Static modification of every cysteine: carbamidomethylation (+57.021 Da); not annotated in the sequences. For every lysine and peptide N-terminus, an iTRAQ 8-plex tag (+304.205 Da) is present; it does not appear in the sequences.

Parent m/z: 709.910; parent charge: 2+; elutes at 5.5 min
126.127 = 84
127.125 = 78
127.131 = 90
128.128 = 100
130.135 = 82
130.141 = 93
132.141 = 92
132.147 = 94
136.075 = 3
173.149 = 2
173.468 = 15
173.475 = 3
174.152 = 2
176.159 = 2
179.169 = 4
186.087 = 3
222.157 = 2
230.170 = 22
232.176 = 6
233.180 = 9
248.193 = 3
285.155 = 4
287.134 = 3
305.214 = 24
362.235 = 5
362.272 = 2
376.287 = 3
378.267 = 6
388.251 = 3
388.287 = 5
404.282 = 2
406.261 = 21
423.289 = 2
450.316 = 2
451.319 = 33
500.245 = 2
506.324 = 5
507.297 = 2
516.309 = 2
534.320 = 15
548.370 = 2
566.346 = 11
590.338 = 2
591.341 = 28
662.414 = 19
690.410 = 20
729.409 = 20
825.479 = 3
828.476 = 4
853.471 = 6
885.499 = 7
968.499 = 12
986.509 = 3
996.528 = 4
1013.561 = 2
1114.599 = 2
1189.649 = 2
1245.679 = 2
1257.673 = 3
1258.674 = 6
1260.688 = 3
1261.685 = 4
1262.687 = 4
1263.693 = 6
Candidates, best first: {"TQGVYDK": "99%"}
Modifications: only the fixed ones
Bond coverage: 6 of 6
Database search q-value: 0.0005
Protein's organism: Saccharomyces cerevisiae
Assigned peaks:
mz,ion
451.32,y1
591.34,b3
305.21,whole tag
406.26,b1
690.41,b4
729.41,y3
662.41,a4
534.32,b2
968.50,b6
566.35,y2
885.50,y5
378.27,a1
853.47,b5
506.32,a2
828.48,y4
996.53,y6-NH3
136.08,imm(Y)
825.48,a5
516.31,b2-H2O
1013.56,y6

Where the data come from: Taxonomy: Saccharomyces cerevisiae. For digestion, trypsin was used. The spectra were recorded with HCD fragmentation.